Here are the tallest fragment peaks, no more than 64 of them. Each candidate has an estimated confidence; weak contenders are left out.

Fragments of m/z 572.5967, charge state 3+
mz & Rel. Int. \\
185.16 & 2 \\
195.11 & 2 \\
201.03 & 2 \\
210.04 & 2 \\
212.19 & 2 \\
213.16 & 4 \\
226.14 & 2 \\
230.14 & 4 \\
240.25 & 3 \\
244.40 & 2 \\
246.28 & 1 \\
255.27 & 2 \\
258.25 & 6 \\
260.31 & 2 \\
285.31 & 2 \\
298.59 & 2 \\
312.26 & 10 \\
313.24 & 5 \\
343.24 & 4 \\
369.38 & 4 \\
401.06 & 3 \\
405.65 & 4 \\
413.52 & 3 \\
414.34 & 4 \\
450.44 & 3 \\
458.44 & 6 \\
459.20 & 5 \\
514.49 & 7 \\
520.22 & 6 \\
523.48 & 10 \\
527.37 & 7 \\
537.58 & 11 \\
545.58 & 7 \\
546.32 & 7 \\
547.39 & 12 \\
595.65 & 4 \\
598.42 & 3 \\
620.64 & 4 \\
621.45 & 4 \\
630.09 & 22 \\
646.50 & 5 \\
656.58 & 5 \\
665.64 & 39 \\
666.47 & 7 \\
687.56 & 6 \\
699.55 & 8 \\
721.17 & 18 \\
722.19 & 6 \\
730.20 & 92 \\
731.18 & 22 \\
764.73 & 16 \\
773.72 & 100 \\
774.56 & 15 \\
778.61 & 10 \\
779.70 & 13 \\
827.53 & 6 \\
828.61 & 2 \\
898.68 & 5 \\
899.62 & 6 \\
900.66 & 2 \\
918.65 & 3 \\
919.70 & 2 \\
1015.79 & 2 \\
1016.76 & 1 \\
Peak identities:
* 773.72 = y14 2+
* 730.20 = y13 2+
* 665.64 = y12 2+
* 630.09 = y11 2+
* 721.17 = y13-H2O 2+
* 764.73 = y14-H2O 2+
* 312.26 = y2
* 699.55 = y6
* 827.53 = y7
* 258.25 = b2
* 458.44 = b4
* 898.68 = y8
* 414.34 = y7 2+
* 369.38 = b3-H2O
* 240.25 = b2-H2O
* 828.61 = y7 isotope
Proposed peptides: {"(cam)-ISEAC(cam)SLAQQSGDHR": 0.85}
Modified residues: carbamidomethylation on the N-terminus and carbamidomethylation on C5
Molecular formula: C67H110N24O27S
Theoretical neutral mass: 1714.7693 Da
Precursor mass error: -0.6 ppm

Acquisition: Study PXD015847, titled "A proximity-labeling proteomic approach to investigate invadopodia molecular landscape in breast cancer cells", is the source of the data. The sample comes from Homo sapiens. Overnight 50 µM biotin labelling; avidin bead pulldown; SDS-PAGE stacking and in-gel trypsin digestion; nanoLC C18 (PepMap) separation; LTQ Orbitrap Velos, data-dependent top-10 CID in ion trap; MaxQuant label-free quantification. Sample conditions: strain: MDA-MB-231; material: cells; extract: avidin pulldown of biotinylated proteins. Enzyme: trypsin. The mass spectrometer used for acquisition was LTQ Orbitrap Velos. Fragment tolerance: 0.5 m/z.